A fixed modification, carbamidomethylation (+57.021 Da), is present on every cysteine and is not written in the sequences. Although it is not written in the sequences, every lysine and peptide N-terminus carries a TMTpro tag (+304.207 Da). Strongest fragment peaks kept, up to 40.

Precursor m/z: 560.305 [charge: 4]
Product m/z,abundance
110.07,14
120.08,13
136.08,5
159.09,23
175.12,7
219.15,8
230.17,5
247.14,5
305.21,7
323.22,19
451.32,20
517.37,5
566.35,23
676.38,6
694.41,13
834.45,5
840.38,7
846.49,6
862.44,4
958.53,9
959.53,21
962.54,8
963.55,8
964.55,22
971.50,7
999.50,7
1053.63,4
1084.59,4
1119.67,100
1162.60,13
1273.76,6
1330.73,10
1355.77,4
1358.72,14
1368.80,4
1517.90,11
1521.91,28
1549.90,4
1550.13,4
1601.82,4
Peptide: FVIHCNSPVWGADK
Posterior probability: 90%
Mods: only the fixed ones
Calculated mass: 2237.1912 Da
Explained intensity: 31%
Protein match: Core histone macro-H2A.1 (Macroh2a1, Q02874)
Residues whose order the peaks leave open: F1-S7, P8-V9
Assignments: 451.32 (y1); 566.35 (y2); 694.41 (y4); 1162.60 (b7); 1358.72 (b9); 1601.82 (b11); 1330.73 (a9); 110.07 (imm H); 120.08 (imm F); 159.09 (imm W); 305.21 (intact tag)

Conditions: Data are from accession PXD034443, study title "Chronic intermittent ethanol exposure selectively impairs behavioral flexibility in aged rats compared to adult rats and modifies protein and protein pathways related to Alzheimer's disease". The sample was sourced from Rattus norvegicus. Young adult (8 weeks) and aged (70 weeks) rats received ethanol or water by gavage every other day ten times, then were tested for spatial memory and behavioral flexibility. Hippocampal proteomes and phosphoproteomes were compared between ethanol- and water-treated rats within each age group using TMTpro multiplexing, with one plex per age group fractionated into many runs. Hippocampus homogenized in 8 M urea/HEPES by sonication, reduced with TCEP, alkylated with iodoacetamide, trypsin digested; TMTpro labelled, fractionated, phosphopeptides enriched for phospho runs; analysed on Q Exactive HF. For digestion, trypsin was used. Data were collected on Q Exactive HF.